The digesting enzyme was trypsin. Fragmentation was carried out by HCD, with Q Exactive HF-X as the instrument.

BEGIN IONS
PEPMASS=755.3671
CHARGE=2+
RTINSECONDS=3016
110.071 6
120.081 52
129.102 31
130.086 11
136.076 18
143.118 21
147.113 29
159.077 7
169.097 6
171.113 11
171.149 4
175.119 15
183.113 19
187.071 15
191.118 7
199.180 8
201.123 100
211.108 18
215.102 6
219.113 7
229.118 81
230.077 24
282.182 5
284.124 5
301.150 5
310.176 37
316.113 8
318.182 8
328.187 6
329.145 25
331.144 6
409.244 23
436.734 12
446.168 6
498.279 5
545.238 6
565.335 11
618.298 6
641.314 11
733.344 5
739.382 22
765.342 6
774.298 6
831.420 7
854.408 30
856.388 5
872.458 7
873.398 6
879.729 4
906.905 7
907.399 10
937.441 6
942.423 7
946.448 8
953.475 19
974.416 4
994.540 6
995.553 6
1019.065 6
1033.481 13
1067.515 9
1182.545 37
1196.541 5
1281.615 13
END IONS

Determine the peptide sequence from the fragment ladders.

Given a precursor m/z of 755.3671 and a charge of 2+, the neutral mass equals 1508.720 Da.

y series, C-terminal end first, starting from the mass of water plus a proton (19.018):
y1 147.113: +128.095 = K
y2 310.176: +163.063 = Y
y3 409.244: +99.068 = V
y? 565.335: +156.091 = a gap, perhaps R, or G + V
y? 739.382: +174.047 = tentatively S + S
y? 854.408: +115.026 = D
y? 953.475: +99.067 = V
y? 1067.515: +114.040 = N
y? 1182.545: +115.030 = D
y? 1281.615: +99.070 = V
Delta (MH+ - last y): 228.11 = a gap, perhaps D + L/I, or E + V, or M + P

b series, reading in from the N-terminus, initial value a proton (1.007):
b2 229.118: +228.111 = a gap, perhaps D + L/I, or E + V, or M + P
b3 328.187: +99.069 = V

The steps fix <gap 228.111>VDNVD<gap 174.047><gap 156.091>VYK, where a mass stands for residues that they leave open.

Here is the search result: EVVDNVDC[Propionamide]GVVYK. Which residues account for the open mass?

228.111: EV, 228.111 by calculation
174.047: C[Propionamide], 174.046 by calculation
156.091: GV, 156.090 by calculation
The peptide's calculated mass is 1508.718 Da.

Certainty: probable, 90%
Annotation: 129.102 y1-H2O, 130.086 y1-NH3, 136.076 imm Y, 147.113 y1, 201.123 a2, 211.108 b2-H2O, 215.102 int VD, 229.118 b2, 230.077 int DN, 310.176 y2, 328.187 b3, 329.145 int VDN, 331.144 int C[Propionamide]GV, 409.244 y3, 446.168 int VDC[Propionamide]G, 565.335 y5, 641.314 y11++, 739.382 y6, 854.408 y7, 953.475 y8, 1067.515 y9, 1182.545 y10, 1281.615 y11